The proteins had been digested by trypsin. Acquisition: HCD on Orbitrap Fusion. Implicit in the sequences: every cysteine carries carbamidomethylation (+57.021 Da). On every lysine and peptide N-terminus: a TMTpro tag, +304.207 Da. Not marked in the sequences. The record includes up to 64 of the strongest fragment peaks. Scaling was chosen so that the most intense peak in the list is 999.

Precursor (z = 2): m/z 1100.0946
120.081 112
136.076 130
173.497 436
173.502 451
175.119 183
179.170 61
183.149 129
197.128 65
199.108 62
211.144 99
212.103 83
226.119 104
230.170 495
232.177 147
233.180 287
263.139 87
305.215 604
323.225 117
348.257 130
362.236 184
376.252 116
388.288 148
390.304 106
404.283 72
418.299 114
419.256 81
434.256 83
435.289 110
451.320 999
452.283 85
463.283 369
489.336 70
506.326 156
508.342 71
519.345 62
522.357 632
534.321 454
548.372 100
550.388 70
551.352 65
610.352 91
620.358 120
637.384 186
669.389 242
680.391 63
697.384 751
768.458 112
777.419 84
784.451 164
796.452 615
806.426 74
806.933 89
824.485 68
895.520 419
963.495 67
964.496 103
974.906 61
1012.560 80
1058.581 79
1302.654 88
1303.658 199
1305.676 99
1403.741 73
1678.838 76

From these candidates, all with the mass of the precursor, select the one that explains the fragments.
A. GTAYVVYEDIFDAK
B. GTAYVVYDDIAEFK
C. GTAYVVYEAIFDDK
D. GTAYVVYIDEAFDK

Option A.

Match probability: 0.99
Marked peaks: y1 (451.320) | y2 (522.357) | y3 (637.384) | y4 (784.451) | y6 (1012.560) | y9 (1403.741) | b1 (362.236) | b2 (463.283) | b3 (534.321) | b4 (697.384) | b5 (796.452) | b6 (895.520) | b7 (1058.581) | b9 (1302.654) | y3-NH3 (620.358) | a2 (435.289) | a3 (506.326) | a4 (669.389) | a5 (768.458) | internal-YV (263.139) | immonium F (120.081) | immonium Y (136.076) | whole tag (305.215)